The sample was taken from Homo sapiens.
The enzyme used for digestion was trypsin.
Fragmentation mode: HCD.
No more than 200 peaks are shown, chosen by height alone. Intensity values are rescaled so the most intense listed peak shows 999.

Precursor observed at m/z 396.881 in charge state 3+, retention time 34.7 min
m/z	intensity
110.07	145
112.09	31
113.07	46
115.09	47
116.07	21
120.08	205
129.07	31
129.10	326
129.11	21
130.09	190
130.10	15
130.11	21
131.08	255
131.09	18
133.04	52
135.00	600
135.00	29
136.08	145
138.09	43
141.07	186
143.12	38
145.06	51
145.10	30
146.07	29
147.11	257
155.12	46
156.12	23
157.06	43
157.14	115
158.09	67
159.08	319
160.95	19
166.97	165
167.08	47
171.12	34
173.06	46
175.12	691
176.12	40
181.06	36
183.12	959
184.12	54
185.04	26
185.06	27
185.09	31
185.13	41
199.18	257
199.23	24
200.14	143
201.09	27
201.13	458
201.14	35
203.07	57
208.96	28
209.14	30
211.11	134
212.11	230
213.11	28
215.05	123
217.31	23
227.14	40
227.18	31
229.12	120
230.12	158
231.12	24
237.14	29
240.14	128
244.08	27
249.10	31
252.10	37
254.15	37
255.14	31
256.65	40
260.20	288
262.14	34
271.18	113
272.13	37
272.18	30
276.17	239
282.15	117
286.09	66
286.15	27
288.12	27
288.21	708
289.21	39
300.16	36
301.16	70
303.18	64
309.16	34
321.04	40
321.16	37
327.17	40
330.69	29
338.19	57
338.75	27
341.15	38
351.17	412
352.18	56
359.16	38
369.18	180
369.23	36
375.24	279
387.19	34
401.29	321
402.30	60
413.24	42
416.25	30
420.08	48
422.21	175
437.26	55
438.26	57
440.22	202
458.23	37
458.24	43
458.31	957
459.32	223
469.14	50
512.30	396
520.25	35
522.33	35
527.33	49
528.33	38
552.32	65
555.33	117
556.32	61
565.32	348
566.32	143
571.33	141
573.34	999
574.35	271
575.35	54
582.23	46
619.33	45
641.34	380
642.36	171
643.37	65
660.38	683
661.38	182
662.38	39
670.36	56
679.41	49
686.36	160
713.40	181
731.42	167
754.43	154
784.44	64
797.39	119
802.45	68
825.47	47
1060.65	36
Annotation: 175.12 -> y1 +R | 288.21 -> y2 +L | 401.29 -> y3 +L | 458.31 -> y4 +G | 573.34 -> y5 +D | 660.38 -> y6 +S | 731.42 -> y7 +A | 802.45 -> y8 +A | 229.12 -> b2 +EV | 300.16 -> b3 +A | 387.19 -> b4 +S | 458.23 -> b5 +A | 158.09 -> y1-NH3 | 271.18 -> y2-NH3 | 555.33 -> y5-H2O | 556.32 -> y5-NH3 | 642.36 -> y6-H2O | 713.40 -> y7-H2O | 784.44 -> y8-H2O | 211.11 -> b2-H2O | 282.15 -> b3-H2O | 369.18 -> b4-H2O | 440.22 -> b5-H2O | 201.13 -> a2 | 212.11 -> ASA-H2O internal | 230.12 -> ASA internal | 112.09 -> immonium R-NH3 | 176.12 -> y1 isotope | 213.11 -> ASA-H2O internal isotope | 231.12 -> ASA internal isotope | 289.21 -> y2 isotope | 402.30 -> y3 isotope | 459.32 -> y4 isotope | 574.35 -> y5 isotope | 575.35 -> y5 2nd isotope | 643.37 -> y6-H2O isotope | 661.38 -> y6 isotope | 662.38 -> y6 2nd isotope
Interpretation: EVASAASDGLLR
Reliability: secure
Molecular formula: C49H85N15O19 | Explained intensity: 43% | Bond coverage: 10 of 11 | Source protein: Pleckstrin homology domain-containing family O member 2 (PLEKHO2, Q8TD55) | Protein's organism: Homo sapiens | Order taken from the database: E1-V2